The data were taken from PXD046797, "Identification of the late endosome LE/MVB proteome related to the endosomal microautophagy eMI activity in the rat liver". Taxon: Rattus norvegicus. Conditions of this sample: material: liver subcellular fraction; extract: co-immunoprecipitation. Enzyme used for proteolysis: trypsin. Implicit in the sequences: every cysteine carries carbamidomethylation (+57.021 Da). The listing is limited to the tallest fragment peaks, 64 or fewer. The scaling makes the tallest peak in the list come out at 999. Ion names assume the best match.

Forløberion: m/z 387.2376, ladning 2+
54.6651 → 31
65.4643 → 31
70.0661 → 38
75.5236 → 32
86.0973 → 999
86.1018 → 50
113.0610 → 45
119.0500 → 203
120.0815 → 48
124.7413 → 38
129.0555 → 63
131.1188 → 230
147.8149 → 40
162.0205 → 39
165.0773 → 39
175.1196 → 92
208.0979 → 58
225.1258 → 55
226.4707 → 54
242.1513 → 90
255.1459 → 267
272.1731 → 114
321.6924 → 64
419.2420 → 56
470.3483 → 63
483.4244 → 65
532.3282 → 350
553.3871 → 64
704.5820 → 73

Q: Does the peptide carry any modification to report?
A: No, nothing to report.

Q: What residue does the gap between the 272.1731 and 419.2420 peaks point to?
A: The gap comes to 147.0689. The residue that fits is phenylalanine (F), residue mass 147.0684.

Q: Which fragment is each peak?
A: {"175.12": "y1", "272.17": "y2", "419.24": "y3", "532.33": "y4", "242.15": "b3", "255.15": "y2-NH3", "70.07": "immonium P", "86.10": "immonium L/I", "120.08": "immonium F"}

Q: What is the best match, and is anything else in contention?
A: ALGLFPR [90%]